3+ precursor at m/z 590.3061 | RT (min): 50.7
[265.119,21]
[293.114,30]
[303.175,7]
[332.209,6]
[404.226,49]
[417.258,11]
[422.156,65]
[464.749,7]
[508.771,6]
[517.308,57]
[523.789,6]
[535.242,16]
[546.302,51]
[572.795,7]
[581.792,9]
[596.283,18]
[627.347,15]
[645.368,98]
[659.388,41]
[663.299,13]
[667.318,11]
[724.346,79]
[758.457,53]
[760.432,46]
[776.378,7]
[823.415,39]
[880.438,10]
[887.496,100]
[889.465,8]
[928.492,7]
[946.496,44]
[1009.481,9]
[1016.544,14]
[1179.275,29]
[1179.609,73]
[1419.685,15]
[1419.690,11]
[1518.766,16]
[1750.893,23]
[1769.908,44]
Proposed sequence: HLVMDAGVGETLEGGKR [secure]
Modified residues: none
Theoretical neutral mass: 1767.8938 Da
Mass error: +1.5 ppm
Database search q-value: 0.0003
Precursor neutral mass: 1767.896 Da
Residues whose order the peaks leave open: H1-L2, M4-D5, G14-R17
Peak assignments:
417.258 → y(4)
546.302 → y(5) +E
659.388 → y(6) +L
760.432 → y(7) +T
889.465 → y(8) +E
946.496 → y(9) +G
1419.690 → y(14)
1518.766 → y(15) +V
596.283 → b(5)
667.318 → b(6) +A
724.346 → b(7) +G
823.415 → b(8) +V
880.438 → b(9) +G
1009.481 → b(10) +E
928.492 → y(9)-H2O
464.749 → y(9)-H2O²⁺
332.209 → b(3)-H2O
Another precursor seems to contribute: YEELQITAGR, 2+, precursor 590.31. Ions: b(2) 293.114, y(4) 404.226, b(3) 422.156, y(5) 517.308, b(4) 535.242, y(6) 645.368, b(5) 663.299, y(7) 758.457, y(8) 887.496, y(9) 1016.544

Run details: Protease: trypsin. MS used: timsTOF HT.